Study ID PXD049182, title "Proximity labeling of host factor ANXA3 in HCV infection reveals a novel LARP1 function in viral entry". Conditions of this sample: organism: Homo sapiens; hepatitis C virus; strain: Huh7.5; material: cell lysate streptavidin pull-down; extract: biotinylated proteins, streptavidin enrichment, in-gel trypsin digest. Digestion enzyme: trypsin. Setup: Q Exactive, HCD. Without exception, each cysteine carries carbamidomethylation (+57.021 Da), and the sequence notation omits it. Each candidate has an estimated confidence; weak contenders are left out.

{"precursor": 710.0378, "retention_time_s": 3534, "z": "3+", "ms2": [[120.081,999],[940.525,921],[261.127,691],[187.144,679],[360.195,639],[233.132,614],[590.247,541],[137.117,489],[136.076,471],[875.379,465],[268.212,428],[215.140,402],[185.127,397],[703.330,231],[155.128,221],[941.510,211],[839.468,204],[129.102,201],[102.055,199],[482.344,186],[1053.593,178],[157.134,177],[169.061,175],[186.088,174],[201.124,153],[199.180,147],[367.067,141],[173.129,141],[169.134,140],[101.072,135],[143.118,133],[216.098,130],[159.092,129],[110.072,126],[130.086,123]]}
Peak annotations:
mz,ion
155.128,y1
268.212,y2
482.344,y4
839.468,y8
940.525,y9
1053.593,y10
261.127,b2
360.195,b3
590.247,b5
703.330,b6
875.379,b8
137.117,y1-18
233.132,a2
173.129,internal VT-28
187.144,internal TI-28
201.124,internal VT
215.140,internal TI
216.098,internal TN
Potential peptides:
- M(+15.99)LVDDIGDVTITNDGATILK(+8.01): firm
Theoretical neutral mass: 2127.0861 Da
Error: +2.6 ppm
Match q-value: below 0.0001
Neutral mass: 2127.092 Da